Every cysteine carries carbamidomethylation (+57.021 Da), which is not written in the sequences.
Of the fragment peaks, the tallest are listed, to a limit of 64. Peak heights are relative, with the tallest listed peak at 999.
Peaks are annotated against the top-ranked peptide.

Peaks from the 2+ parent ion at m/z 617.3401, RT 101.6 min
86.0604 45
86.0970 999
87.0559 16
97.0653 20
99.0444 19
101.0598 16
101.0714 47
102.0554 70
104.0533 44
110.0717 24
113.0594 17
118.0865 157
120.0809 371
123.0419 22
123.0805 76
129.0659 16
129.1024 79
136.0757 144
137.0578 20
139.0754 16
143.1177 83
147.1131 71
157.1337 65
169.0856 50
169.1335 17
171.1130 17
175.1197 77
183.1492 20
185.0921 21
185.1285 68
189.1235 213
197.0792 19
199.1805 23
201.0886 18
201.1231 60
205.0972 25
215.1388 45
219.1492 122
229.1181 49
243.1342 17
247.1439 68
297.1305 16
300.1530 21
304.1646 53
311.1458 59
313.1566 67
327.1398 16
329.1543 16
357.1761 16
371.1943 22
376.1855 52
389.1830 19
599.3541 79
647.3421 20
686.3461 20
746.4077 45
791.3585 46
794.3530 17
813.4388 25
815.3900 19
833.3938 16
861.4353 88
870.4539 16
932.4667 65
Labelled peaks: 118.0865 -> y1; 189.1235 -> y2; 247.1439 -> b2; 376.1855 -> b3; 647.3421 -> b6; 746.4077 -> b7; 861.4353 -> b8; 932.4667 -> b9; 171.1130 -> y2-H2O; 219.1492 -> a2; 157.1337 -> int(AL-CO); 185.1285 -> int(AL); 201.1231 -> int(VE-CO); 215.1388 -> int(LT); 229.1181 -> int(VE); 243.1342 -> int(EL); 300.1530 -> int(DAL); 371.1943 -> int(DALA); 86.0970 -> L/I immonium; 102.0554 -> E immonium; 120.0809 -> F immonium
Peptide call: FVELTGVDALAV 0.99
Modified residues: none
Monoisotopic mass: 1232.6653 Da
Precursor mass error: +0.3 ppm
Bonds covered: 8 of 11
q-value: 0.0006
Source protein: Fructose-bisphosphate aldolase (fba, A8B2U2)
Species: Giardia intestinalis
Order not fixed by the main ion series: F1-V2, L4-G6

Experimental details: Sample origin: Giardia lamblia ATCC 50803. The sample: material: trophozoite cells; medium: TYI-S-33; strain: WB-C6; genotype: parental, metronidazole sensitive. Proteolysis: trypsin. Acquired on Q Exactive Plus with HCD.